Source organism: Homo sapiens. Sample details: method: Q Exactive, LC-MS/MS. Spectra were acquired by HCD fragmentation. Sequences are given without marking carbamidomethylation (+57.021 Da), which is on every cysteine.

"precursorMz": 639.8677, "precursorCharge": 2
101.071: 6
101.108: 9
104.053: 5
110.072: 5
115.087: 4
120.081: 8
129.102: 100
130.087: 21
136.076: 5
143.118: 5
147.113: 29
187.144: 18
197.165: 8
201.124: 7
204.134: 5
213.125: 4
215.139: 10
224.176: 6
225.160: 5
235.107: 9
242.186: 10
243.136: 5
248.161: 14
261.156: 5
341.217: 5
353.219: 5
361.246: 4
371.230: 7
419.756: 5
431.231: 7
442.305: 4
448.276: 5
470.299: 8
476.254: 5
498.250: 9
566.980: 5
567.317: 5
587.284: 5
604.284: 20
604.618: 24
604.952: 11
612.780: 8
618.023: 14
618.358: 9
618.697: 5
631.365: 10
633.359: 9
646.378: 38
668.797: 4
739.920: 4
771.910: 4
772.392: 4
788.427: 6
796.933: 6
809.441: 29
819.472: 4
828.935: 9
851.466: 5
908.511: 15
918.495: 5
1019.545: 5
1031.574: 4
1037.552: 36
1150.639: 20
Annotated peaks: 101.108 a1, 129.102 y1-H2O, 130.087 y1-NH3, 136.076 Y immonium, 147.113 y1, 187.144 internal-LT-CO, 201.124 internal-SL, 215.139 internal-LT, 224.176 b2-H2O, 225.160 b2-NH3, 242.186 b2, 243.136 internal-LE, 248.161 y2, 353.219 b3-H2O, 361.246 y3, 371.230 b3, 442.305 a4, 448.276 y4, 470.299 b4, 633.359 b5, 646.378 y6, 809.441 y7, 908.511 y8, 918.495 b8, 1019.545 y9-H2O, 1031.574 b9, 1037.552 y9, 1150.639 y10
Possible peptides: {"KLEVYPTSLTK": 0.99}
Chemical formula: C59H99N13O18 | Error: -1.8 ppm | Matched intensity: 63% | Cleavages seen: 9 of 10 | Order not shown by the fragments: P6-T7